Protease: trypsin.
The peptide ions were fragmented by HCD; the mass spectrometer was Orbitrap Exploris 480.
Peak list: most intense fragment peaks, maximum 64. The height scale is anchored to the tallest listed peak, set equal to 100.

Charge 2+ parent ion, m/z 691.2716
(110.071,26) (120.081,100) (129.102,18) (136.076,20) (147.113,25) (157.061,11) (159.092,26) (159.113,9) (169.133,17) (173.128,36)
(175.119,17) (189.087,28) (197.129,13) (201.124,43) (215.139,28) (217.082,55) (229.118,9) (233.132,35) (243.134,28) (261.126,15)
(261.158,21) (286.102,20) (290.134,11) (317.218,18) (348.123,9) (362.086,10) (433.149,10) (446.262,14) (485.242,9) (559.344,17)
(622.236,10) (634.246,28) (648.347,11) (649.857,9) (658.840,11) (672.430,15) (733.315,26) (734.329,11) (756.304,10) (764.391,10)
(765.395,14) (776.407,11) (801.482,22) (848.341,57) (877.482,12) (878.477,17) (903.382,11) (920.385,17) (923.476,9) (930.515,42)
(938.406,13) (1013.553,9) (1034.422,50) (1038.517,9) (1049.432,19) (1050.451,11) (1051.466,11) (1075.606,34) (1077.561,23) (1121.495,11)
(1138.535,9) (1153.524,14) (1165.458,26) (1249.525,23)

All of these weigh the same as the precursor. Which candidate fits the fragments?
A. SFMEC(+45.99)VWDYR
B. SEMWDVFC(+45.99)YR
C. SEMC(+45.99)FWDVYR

SEMWDVFC(+45.99)YR, option B. Series b and y, matched ions: 1 for A, 8 for B and 5 for C.

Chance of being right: 99%
Identified fragments: 120.081 Imm-F, 848.341 y6, 217.082 b2, 1034.422 y7, 634.246 y4, 189.087 a2, 733.315 y5, 1165.458 y8, 159.092 Imm-W, 136.076 Imm-Y, 175.119 y1, 348.123 b3
Likely co-fragmented peptide: DLDDFQSWLSR (2+), giving 229.118 b2, 648.347 y5, 776.407 y6, 923.476 y7, 1153.524 y9